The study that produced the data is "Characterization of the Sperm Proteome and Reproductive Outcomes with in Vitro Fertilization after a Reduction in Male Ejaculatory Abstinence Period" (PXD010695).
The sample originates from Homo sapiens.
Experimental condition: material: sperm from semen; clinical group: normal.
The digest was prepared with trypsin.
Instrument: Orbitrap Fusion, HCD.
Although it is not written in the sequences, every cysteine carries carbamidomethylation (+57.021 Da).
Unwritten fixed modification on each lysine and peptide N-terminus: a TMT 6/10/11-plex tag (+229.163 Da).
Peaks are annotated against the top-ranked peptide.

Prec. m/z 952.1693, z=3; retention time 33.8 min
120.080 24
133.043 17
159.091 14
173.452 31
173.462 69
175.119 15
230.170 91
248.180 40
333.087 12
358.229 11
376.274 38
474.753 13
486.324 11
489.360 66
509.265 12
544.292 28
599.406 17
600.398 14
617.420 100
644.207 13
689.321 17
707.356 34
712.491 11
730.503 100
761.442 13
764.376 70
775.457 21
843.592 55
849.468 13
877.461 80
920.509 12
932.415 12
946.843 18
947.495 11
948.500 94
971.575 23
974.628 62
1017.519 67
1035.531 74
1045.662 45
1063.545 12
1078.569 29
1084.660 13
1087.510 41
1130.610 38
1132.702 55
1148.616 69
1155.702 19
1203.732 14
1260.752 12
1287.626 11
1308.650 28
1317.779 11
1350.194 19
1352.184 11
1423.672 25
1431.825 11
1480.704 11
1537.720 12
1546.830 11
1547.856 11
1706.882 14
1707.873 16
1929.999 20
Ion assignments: 617.420 = y3, 730.503 = y4, 948.500 = b7, 230.170 = cleaved tag, 877.461 = b6, 1035.531 = b8, 764.376 = b5, 1148.616 = b9, 1017.519 = b8-H2O, 489.360 = y2, 974.628 = y6, 1132.702 = y8, 843.592 = y5, 1045.662 = y7, 1130.610 = b9-H2O, 707.356 = b4, 1308.650 = b10, 544.292 = b3, 1423.672 = b11, 133.043 = immonium C(cam), 599.406 = y3-H2O, 1707.873 = y15 isotope, 600.398 = y3-NH3, 1706.882 = y15, 1203.732 = y9, 849.468 = a6, 1537.720 = b13, 333.087 = int. CN[+0.9840]G, 920.509 = a7, 1260.752 = y10, 358.229 = b1, 712.491 = y4-H2O, 1480.704 = b12, 486.324 = int. QK, 1317.779 = y11, 1431.825 = y13, 1546.830 = y14
Best match: QGEYGLASICN[+0.9840]GGGGASAMLIQKL (confidence 0.99)
Modifications: deamidation on N11 | Molecular formula: C117[13C]8H206N30[15N]2O39S2 | Theoretical neutral mass: 2853.4770 Da | Backbone bonds with an ion: 21 of 23 | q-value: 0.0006 | Protein match: Acetyl-CoA acetyltransferase, mitochondrial (ACAT1, P24752) | Order not fixed by the main ion series: G2-E3, K23-L24